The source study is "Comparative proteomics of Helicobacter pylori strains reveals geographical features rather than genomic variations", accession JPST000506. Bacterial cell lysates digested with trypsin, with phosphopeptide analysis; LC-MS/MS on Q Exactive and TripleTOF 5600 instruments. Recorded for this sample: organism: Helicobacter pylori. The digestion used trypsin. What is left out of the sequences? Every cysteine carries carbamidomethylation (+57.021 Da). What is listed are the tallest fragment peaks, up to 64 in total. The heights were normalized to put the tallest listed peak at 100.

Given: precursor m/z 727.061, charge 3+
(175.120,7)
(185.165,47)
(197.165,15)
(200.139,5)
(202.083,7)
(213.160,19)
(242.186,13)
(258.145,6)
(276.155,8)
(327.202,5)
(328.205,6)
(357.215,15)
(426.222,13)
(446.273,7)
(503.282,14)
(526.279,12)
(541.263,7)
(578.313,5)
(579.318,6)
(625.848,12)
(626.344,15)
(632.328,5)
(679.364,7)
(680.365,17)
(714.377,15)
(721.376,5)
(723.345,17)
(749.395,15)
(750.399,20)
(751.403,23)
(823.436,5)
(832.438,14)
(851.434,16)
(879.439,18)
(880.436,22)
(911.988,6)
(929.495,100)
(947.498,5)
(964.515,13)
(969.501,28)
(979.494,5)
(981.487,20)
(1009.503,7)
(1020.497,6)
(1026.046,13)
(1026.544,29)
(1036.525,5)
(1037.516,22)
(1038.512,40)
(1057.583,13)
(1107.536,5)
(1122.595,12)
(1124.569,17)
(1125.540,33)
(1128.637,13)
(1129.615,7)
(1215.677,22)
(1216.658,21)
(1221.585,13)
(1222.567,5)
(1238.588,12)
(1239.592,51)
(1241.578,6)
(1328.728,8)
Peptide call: KIDTANAHLSAKPSIENLEK (99%)
Intensity explained: 44%
Neutral mass: 2178.161 Da
Order not fixed by the main ion series: T4-A7, S14-I15, N17-L18, E19-K20
Assigned peaks:
b2+: 242.186
y2-H2O+: 258.145
y2+: 276.155
b3+: 357.215
b8++: 426.222
y4+: 503.282
b10++: 526.279
internal PSIEN: 541.263
b12++: 625.848
b12++ 13C: 626.344
y5+: 632.328
b7+: 714.377
precursor-NH3+++: 721.376
y7+: 832.438
b8+: 851.434
y17++: 911.988
y8+: 929.495
b9-NH3+: 947.498
b9+: 964.515
y18++: 969.501
y19++: 1026.046
y19++ 13C: 1026.544
y9+: 1057.583
b11+: 1122.595
y10+: 1128.637
y11+: 1215.677
y12+: 1328.728